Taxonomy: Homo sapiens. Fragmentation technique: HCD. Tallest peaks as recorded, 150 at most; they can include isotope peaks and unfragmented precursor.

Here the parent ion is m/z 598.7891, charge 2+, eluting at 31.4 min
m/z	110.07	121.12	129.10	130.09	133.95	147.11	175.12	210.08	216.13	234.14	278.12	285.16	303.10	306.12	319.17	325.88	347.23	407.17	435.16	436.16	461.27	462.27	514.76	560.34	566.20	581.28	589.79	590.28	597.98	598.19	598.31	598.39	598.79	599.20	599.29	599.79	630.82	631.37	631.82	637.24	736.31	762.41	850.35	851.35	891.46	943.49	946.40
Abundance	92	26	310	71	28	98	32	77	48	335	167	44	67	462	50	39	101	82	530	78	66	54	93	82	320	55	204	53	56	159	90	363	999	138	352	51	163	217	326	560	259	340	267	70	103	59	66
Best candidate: [-17.0265]-QGHEMAVNLSK [near certain]
Modifications: cyclisation to pyroglutamate on the N-terminus
Molecular formula: C50H81N15O17S
Matched intensity: 79%
Backbone bonds with an ion: 9 of 10
Protein: Translation initiation factor eIF2B subunit beta (EIF2B2, P49770)
Precursor neutral mass: 1195.564 Da
Residues the ladder does not order: Q1-G2
Interpreted peaks: precursor^2 = 598.79 | b6 = 637.24 | b4 = 435.16 | b3 = 306.12 | precursor^2 M+1 = 599.29 | y7 = 762.41 | y2 = 234.14 | b5 = 566.20 | y1-H2O = 129.10 | b8 = 850.35 | b7 = 736.31 | y6 = 631.37 | precursor-H2O^2 = 589.79 | a3 = 278.12 | y8 = 891.46 | y3 = 347.23 | y1 = 147.11 | y9^2 = 514.76 | imm. H = 110.07 | y5 = 560.34 | a4 = 407.17 | b4 M+1 = 436.16 | y1-NH3 = 130.09 | b8 M+1 = 851.35 | y4 = 461.27 | b9-NH3 = 946.40 | precursor-NH3^2 = 590.28 | precursor^2 M+2 = 599.79 | y2-H2O = 216.13 | int. AVN = 285.16